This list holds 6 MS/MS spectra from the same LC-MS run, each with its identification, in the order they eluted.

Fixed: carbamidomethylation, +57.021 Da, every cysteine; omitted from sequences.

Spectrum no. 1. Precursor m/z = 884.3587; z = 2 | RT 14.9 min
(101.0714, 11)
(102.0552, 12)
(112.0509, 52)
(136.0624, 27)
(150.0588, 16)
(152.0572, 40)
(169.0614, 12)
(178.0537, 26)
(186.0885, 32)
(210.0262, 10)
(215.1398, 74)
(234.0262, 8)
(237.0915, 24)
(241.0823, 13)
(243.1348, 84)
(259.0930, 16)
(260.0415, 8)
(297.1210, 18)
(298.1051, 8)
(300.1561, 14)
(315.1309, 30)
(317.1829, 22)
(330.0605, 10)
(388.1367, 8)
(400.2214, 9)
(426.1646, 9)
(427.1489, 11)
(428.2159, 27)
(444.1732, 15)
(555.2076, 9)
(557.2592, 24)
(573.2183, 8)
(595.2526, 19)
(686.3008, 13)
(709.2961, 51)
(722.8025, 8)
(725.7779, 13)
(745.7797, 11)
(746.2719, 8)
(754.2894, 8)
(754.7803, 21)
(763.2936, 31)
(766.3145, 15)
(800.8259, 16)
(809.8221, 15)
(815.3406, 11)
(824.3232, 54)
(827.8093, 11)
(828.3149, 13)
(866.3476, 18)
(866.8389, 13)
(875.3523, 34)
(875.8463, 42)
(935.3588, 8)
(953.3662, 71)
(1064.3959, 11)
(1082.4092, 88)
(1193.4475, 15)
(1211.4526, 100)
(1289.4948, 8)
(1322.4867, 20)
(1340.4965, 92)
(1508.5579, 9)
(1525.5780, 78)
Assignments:
m/z 150.0588: y1 +M
m/z 237.0915: y2 +S
m/z 595.2526: y5 +RDS
m/z 709.2961: y6 +N
m/z 824.3232: y7 +D
m/z 953.3662: y8 +E
m/z 1082.4092: y9 +E
m/z 1211.4526: y10 +E
m/z 1340.4965: y11 +E
m/z 1525.5780: y13 +GQ
m/z 763.2936: y13(2+)
m/z 827.8093: y14(2+) +E
m/z 243.1348: b2 +LE
m/z 300.1561: b3 +G
m/z 428.2159: b4 +Q
m/z 557.2592: b5 +E
m/z 686.3008: b6 +E
m/z 815.3406: b7 +E
m/z 722.8025: b12(2+)
m/z 766.3145: b13(2+) +S
m/z 809.8221: b14(2+) +S
m/z 935.3588: y8-H2O
m/z 1064.3959: y9-H2O
m/z 1193.4475: y10-H2O
m/z 1322.4867: y11-H2O
m/z 725.7779: y12-H2O(2+)
m/z 1508.5579: y13-NH3
m/z 754.2894: y13-H2O(2+)
m/z 754.7803: y13-NH3(2+)
m/z 800.8259: b14-H2O(2+)
m/z 215.1398: a2
m/z 400.2214: a4
m/z 875.3523: p-H2O(2+)
m/z 875.8463: p-NH3(2+)
m/z 186.0885: internal-GQ
m/z 241.0823: internal-EE-H2O
m/z 259.0930: internal-EE
m/z 297.1210: internal-EGQ-H2O
m/z 315.1309: internal-EGQ
m/z 388.1367: internal-EEE
m/z 444.1732: internal-EGQE
m/z 101.0714: Q immonium
m/z 102.0552: E immonium
m/z 828.3149: y14(2+)+i
First choice: LEGQEEEEDNRDSSM, secure
Bonds covered: 13 of 14
Source protein: Chromogranin-A (CHGA, P10645)
Residues: 358-372
Species: Homo sapiens
Termini: one end was not made by the enzyme
Order not fixed by the main ion series: R11-D12

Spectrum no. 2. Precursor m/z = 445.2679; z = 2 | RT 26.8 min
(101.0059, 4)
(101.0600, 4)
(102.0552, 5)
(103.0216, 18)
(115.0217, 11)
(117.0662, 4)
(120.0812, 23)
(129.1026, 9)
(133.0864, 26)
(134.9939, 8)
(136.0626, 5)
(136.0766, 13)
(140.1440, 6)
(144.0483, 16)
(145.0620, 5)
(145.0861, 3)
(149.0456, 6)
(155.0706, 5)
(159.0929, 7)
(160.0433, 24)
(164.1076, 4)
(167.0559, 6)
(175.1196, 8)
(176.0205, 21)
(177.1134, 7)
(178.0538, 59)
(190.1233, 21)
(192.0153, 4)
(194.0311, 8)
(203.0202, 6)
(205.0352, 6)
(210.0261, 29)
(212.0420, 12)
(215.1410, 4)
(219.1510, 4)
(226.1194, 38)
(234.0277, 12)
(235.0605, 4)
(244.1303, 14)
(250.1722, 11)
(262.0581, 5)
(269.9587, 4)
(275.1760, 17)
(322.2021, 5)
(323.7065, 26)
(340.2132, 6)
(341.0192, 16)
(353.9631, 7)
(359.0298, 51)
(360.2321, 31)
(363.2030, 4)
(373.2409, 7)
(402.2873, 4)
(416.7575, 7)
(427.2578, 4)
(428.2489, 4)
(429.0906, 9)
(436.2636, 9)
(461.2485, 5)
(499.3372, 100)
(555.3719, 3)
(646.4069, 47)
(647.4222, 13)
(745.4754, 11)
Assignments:
m/z 175.1196: y1 +R
m/z 402.2873: y3 +KV
m/z 499.3372: y4 +P
m/z 250.1722: y4(2+)
m/z 646.4069: y5 +F
m/z 323.7065: y5(2+)
m/z 745.4754: y6 +V
m/z 373.2409: y6(2+)
m/z 416.7575: y7(2+) +S
m/z 145.0620: b2 +GS
m/z 244.1303: b3 +V
m/z 226.1194: b3-H2O
m/z 117.0662: a2
m/z 436.2636: p-H2O(2+)
m/z 120.0812: F immonium
First choice: GSVFPKVR, secure
Bonds covered: 6 of 7
Source protein: Mucin-13 (MUC13, Q9H3R2)
Residues: 481-488
Species: Homo sapiens
Termini: one end was not made by the enzyme
Order not fixed by the main ion series: K6-V7

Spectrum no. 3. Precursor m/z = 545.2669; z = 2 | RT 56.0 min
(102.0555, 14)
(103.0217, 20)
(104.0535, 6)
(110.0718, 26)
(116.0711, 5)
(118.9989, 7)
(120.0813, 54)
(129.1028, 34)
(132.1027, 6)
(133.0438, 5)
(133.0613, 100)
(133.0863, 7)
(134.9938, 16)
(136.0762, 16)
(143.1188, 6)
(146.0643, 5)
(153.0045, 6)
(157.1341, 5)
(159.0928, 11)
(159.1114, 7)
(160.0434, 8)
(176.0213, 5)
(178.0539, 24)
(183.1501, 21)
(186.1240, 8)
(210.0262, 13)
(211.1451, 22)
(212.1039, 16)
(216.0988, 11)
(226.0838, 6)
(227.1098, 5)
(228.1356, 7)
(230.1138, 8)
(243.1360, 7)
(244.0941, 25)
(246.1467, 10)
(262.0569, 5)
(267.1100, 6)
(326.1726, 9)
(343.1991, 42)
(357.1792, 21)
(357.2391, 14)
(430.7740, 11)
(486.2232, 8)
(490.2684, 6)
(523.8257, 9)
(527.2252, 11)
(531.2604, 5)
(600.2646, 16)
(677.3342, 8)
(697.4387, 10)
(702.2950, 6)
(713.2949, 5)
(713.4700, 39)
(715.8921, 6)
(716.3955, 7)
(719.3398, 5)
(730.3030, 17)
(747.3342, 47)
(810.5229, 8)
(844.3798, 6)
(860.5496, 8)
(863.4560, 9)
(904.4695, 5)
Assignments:
m/z 133.0613: y1 +N
m/z 246.1467: y2 +L
m/z 343.1991: y3 +P
m/z 490.2684: y4 +F
m/z 244.0941: b2 +NE
m/z 357.1792: b3 +L
m/z 486.2232: b4 +E
m/z 600.2646: b5 +N
m/z 747.3342: b6 +F
m/z 844.3798: b7 +P
m/z 228.1356: y2-H2O
m/z 326.1726: y3-NH3
m/z 226.0838: b2-H2O
m/z 730.3030: b6-NH3
m/z 216.0988: a2
m/z 719.3398: a6
m/z 183.1501: internal-PL-CO
m/z 211.1451: internal-PL
m/z 243.1360: internal-EL
m/z 102.0555: E immonium
m/z 120.0813: F immonium
First choice: NELENFPLN, secure
Bonds covered: 7 of 8
Source protein: Epidermal growth factor receptor kinase substrate 8 (EPS8, Q12929)
Residues: 123-131
Species: Homo sapiens
Termini: one end was not made by the enzyme
Order not fixed by the main ion series: N1-E2

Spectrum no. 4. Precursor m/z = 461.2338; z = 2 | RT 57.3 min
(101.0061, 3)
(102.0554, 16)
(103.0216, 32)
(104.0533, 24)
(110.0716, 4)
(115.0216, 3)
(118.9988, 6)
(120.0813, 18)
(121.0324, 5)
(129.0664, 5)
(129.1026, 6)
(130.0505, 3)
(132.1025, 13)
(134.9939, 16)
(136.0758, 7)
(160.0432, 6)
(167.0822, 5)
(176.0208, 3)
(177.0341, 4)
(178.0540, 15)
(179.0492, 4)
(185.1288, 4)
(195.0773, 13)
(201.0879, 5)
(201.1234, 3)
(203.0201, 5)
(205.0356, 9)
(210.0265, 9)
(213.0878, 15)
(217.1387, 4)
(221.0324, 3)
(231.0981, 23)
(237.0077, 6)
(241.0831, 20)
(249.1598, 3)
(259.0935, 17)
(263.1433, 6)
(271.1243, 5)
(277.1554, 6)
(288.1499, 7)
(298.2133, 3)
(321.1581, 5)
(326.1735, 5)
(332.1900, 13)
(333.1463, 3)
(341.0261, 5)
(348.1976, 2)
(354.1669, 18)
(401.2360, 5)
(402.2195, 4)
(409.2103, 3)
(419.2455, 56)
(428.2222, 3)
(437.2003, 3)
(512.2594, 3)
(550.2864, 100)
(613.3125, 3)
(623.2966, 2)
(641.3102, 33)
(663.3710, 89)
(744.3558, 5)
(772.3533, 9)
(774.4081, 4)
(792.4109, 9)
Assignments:
m/z 132.1025: y1 +L
m/z 263.1433: y2 +M
m/z 419.2455: y3 +R
m/z 550.2864: y4 +M
m/z 663.3710: y5 +L
m/z 332.1900: y5(2+)
m/z 792.4109: y6 +E
m/z 259.0935: b2 +EE
m/z 401.2360: y3-H2O
m/z 402.2195: y3-NH3
m/z 774.4081: y6-H2O
m/z 241.0831: b2-H2O
m/z 354.1669: b3-H2O
m/z 641.3102: b5-H2O
m/z 321.1581: b5-H2O(2+)
m/z 772.3533: b6-H2O
m/z 102.0554: a1
m/z 231.0981: a2
m/z 288.1499: internal-MR
m/z 104.0533: M immonium
First choice: EELMRML, secure
Bonds covered: 6 of 6
Termini: one end was not made by the enzyme
Order not fixed by the main ion series: none

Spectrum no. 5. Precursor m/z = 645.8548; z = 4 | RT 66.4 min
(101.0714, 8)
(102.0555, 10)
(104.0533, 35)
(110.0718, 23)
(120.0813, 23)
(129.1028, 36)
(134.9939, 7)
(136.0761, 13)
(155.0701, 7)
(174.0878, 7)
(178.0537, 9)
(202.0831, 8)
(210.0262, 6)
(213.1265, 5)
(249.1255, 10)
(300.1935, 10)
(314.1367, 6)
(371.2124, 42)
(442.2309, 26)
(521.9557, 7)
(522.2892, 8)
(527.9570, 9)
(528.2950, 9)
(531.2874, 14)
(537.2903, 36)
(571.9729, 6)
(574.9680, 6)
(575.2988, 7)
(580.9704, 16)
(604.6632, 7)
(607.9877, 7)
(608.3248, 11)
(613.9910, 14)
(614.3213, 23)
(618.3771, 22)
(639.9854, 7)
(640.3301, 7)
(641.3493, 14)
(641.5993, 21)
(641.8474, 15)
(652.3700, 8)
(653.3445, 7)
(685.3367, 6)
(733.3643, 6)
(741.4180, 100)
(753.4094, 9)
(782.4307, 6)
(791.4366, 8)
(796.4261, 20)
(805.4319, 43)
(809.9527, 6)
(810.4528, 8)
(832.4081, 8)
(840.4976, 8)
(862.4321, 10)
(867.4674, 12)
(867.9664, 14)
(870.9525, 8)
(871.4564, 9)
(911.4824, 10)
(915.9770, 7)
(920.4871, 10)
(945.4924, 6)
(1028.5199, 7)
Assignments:
m/z 300.1935: y3 +PLA
m/z 741.4180: y7
m/z 371.2124: y7(2+)
m/z 685.3367: b6
m/z 832.4081: b7 +F
m/z 945.4924: b8 +L
m/z 805.4319: b15(2+)
m/z 537.2903: b15(3+)
m/z 870.9525: b16(2+) +M
m/z 580.9704: b16(3+)
m/z 920.4871: b17(2+) +V
m/z 613.9910: b17(3+)
m/z 1028.5199: b9-H2O
m/z 796.4261: b15-H2O(2+)
m/z 862.4321: b16-NH3(2+)
m/z 911.4824: b17-H2O(2+)
m/z 102.0555: a1
m/z 249.1255: a2
m/z 641.3493: p-H2O(4+)
m/z 641.5993: p-NH3(4+)
m/z 314.1367: internal-PTD
m/z 442.2309: internal-PTDK
m/z 652.3700: internal-PTDKPL
m/z 104.0533: M immonium
m/z 110.0718: H immonium
m/z 120.0813: F immonium
m/z 614.3213: b17(3+)+i
m/z 641.8474: p-NH3(4+)+i
m/z 871.4564: b16(2+)+i
First choice: EFSHIAFLTIKGAGHMVPTDKPLA, probable
Bonds covered: 7 of 23
Source protein: Lysosomal protective protein (CTSA, P10619)
Residues: 443-466
Species: Homo sapiens
Termini: one end was not made by the enzyme
Order not fixed by the main ion series: E1-A6, T9-H15, P18-K21, P22-A24

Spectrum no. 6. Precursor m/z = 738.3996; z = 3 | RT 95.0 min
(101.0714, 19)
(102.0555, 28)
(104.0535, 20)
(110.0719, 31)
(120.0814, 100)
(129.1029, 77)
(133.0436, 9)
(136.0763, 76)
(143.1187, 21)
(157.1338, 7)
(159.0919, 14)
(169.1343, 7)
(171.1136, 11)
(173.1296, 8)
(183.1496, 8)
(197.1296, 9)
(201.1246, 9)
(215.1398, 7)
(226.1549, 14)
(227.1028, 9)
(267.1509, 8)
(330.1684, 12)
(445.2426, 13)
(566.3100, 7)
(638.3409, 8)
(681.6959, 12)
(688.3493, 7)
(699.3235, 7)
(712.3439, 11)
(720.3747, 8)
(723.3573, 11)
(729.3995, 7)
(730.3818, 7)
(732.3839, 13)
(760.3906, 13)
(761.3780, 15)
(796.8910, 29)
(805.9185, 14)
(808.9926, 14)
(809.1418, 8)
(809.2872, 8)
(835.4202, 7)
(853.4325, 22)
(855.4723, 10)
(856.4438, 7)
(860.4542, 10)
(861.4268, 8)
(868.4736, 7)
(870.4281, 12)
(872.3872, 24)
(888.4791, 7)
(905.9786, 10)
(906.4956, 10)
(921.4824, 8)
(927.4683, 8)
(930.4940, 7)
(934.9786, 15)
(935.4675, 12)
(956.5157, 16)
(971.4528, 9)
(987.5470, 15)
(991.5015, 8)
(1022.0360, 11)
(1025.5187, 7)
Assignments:
m/z 445.2426: y5
m/z 330.1684: y7(2+) +VD
m/z 760.3906: y8 +T
m/z 888.4791: y9 +K
m/z 805.9185: y16(2+)
m/z 855.4723: y17(2+) +V
m/z 905.9786: y18(2+) +T
m/z 956.5157: y19(2+) +T
m/z 1022.0360: y20(2+) +M
m/z 681.6959: y20(3+)
m/z 171.1136: b2 +GL
m/z 129.1029: y1-H2O
m/z 906.4956: b9-H2O
m/z 1025.5187: b21-NH3(2+)
m/z 143.1187: a2
m/z 732.3839: p-H2O(3+)
m/z 101.0714: Q immonium
m/z 104.0535: M immonium
m/z 110.0719: H immonium
First choice: GLMTTVHAITATQKTVDGPSGK, probable
Bonds covered: 9 of 21
Source protein: Glyceraldehyde-3-phosphate dehydrogenase (GAPDH, P04406)
Residues: 173-194
Species: Homo sapiens
Termini: one end was not made by the enzyme
Order not fixed by the main ion series: G1-L2, H7-Q13, V16-D17, G18-K22

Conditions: The origin of the sample is Homo sapiens. Lysates: urea lysis, methanol/chloroform peptide extraction; supernatants acidified. Reduction/alkylation, Oasis HLB SPE. Nano-LC C18 (Poroshell 50 cm), 95 min gradient, Orbitrap Exploris 480 DDA, stepped HCD. Experimental condition: genotype: PCSK1 knockout. enzyme=trypsin. The instrument in this experiment was Orbitrap Exploris 480.